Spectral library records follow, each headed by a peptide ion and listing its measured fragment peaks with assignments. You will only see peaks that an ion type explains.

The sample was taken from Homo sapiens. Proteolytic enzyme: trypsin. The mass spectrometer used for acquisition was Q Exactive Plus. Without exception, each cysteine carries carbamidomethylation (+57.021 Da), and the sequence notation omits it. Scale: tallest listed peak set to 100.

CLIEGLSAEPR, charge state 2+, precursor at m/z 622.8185
- mass_to_charge 133.04, intensity 9, ion a1+
- mass_to_charge 175.12, intensity 20, ion y1+
- mass_to_charge 246.13, intensity 100, ion a2+
- mass_to_charge 255.14, intensity 12, ion y2-NH3+
- mass_to_charge 272.17, intensity 48, ion y2+
- mass_to_charge 274.12, intensity 49, ion b2+
- mass_to_charge 387.21, intensity 17, ion b3+
- mass_to_charge 559.28, intensity 19, ion y5+
- mass_to_charge 672.37, intensity 10, ion y6+
- mass_to_charge 729.39, intensity 56, ion y7+
- mass_to_charge 840.42, intensity 8, ion y8-H2O+
- mass_to_charge 858.43, intensity 62, ion y8+
- mass_to_charge 971.52, intensity 71, ion y9+
Estimated confidence: confident, 99%

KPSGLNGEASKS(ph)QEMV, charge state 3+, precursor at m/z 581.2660
- mass_to_charge 209.13, intensity 6, ion b2-NH3+
- mass_to_charge 226.15, intensity 58, ion b2+
- mass_to_charge 242.11, intensity 6, ion int PSG
- mass_to_charge 249.13, intensity 63, ion y2+
- mass_to_charge 313.19, intensity 7, ion b3+
- mass_to_charge 355.20, intensity 9, ion int PSGL
- mass_to_charge 370.20, intensity 6, ion b4+
- mass_to_charge 418.71, intensity 10, ion b9-H2O++
- mass_to_charge 483.29, intensity 32, ion b5+
- mass_to_charge 597.33, intensity 23, ion b6+
- mass_to_charge 633.83, intensity 30, ion b13-H3PO4++
- mass_to_charge 654.36, intensity 41, ion b7+
- mass_to_charge 698.34, intensity 100, ion b14-H3PO4++
- mass_to_charge 763.87, intensity 13, ion b15-H3PO4++
- mass_to_charge 783.40, intensity 64, ion b8+
- mass_to_charge 854.43, intensity 44, ion b9+
- mass_to_charge 923.45, intensity 16, ion b10-H2O+
- mass_to_charge 941.46, intensity 63, ion b10+
- mass_to_charge 1069.56, intensity 52, ion b11+
Estimated confidence: fairly confident, 85%
Alternative assignments: KPSGLNGEAS(ph)KSQEMV [doubtful, 15%]

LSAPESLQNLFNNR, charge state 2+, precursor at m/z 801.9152
- mass_to_charge 120.08, intensity 10, ion imm(F)
- mass_to_charge 141.10, intensity 5, ion int AP-CO
- mass_to_charge 169.10, intensity 9, ion int AP
- mass_to_charge 173.13, intensity 10, ion a2+
- mass_to_charge 175.12, intensity 11, ion y1+
- mass_to_charge 183.11, intensity 40, ion b2-H2O+
- mass_to_charge 199.11, intensity 32, ion int PE-CO
- mass_to_charge 201.12, intensity 10, ion b2+
- mass_to_charge 217.08, intensity 4, ion int ES
- mass_to_charge 227.10, intensity 47, ion int PE
- mass_to_charge 254.15, intensity 19, ion b3-H2O+
- mass_to_charge 289.16, intensity 9, ion y2+
- mass_to_charge 296.12, intensity 14, ion int PES-H2O
- mass_to_charge 298.14, intensity 6, ion int APE
- mass_to_charge 314.13, intensity 32, ion int PES
- mass_to_charge 386.18, intensity 7, ion y3-NH3+
- mass_to_charge 403.20, intensity 28, ion y3+
- mass_to_charge 427.22, intensity 9, ion int PESL
- mass_to_charge 533.25, intensity 6, ion y4-NH3+
- mass_to_charge 550.27, intensity 61, ion y4+
- mass_to_charge 555.28, intensity 10, ion int PESLQ
- mass_to_charge 657.33, intensity 27, ion y11-H2O++
- mass_to_charge 663.36, intensity 30, ion y5+
- mass_to_charge 666.34, intensity 63, ion y11++
- mass_to_charge 701.85, intensity 8, ion y12++
- mass_to_charge 777.40, intensity 73, ion y6+
- mass_to_charge 888.43, intensity 20, ion y7-NH3+
- mass_to_charge 905.46, intensity 87, ion y7+
- mass_to_charge 1018.54, intensity 38, ion y8+
- mass_to_charge 1088.54, intensity 11, ion y9-NH3+
- mass_to_charge 1105.57, intensity 100, ion y9+
- mass_to_charge 1234.61, intensity 35, ion y10+
- mass_to_charge 1331.67, intensity 64, ion y11+
Estimated confidence: confident, 99%

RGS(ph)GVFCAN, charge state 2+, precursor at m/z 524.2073
- mass_to_charge 120.08, intensity 41, ion imm(F)
- mass_to_charge 133.06, intensity 100, ion y1+
- mass_to_charge 187.07, intensity 24, ion y2-NH3+
- mass_to_charge 214.13, intensity 9, ion b2+
- mass_to_charge 232.07, intensity 15, ion int CA
- mass_to_charge 280.11, intensity 2, ion int FC-CO
- mass_to_charge 283.15, intensity 15, ion b3-H3PO4+
- mass_to_charge 308.11, intensity 8, ion int FC
- mass_to_charge 340.17, intensity 6, ion b4-H3PO4+
- mass_to_charge 347.10, intensity 3, ion y3-NH3+
- mass_to_charge 364.13, intensity 4, ion y3+
- mass_to_charge 381.13, intensity 4, ion b3+
- mass_to_charge 439.24, intensity 20, ion b5-H3PO4+
- mass_to_charge 509.22, intensity 22, ion a5+
- mass_to_charge 537.22, intensity 77, ion b5+
- mass_to_charge 586.31, intensity 27, ion b6-H3PO4+
- mass_to_charge 656.29, intensity 17, ion a6+
- mass_to_charge 684.28, intensity 42, ion b6+
- mass_to_charge 746.34, intensity 23, ion b7-H3PO4+
- mass_to_charge 817.37, intensity 24, ion b8-H3PO4+
- mass_to_charge 844.31, intensity 25, ion b7+
Estimated confidence: confident, 99%

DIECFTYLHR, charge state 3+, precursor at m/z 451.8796
- mass_to_charge 120.08, intensity 45, ion imm(F)
- mass_to_charge 175.12, intensity 24, ion y1+
- mass_to_charge 201.12, intensity 100, ion a2+
- mass_to_charge 221.13, intensity 5, ion int FT-CO
- mass_to_charge 229.12, intensity 8, ion b2+
- mass_to_charge 249.12, intensity 6, ion int FT
- mass_to_charge 272.07, intensity 12, ion int EC-H2O
- mass_to_charge 280.11, intensity 9, ion int CF-CO
- mass_to_charge 290.08, intensity 7, ion int EC
- mass_to_charge 295.15, intensity 4, ion y2-NH3+
- mass_to_charge 308.11, intensity 3, ion int CF
- mass_to_charge 312.18, intensity 19, ion y2+
- mass_to_charge 391.14, intensity 3, ion int CFT-H2O
- mass_to_charge 409.15, intensity 3, ion int CFT
- mass_to_charge 425.26, intensity 23, ion y3+
- mass_to_charge 490.23, intensity 5, ion y7-NH3++
- mass_to_charge 498.74, intensity 5, ion y7++
- mass_to_charge 588.32, intensity 29, ion y4+
- mass_to_charge 689.37, intensity 40, ion y5+
- mass_to_charge 818.43, intensity 3, ion y6-H2O+
- mass_to_charge 836.44, intensity 31, ion y6+
Estimated confidence: confident, 99%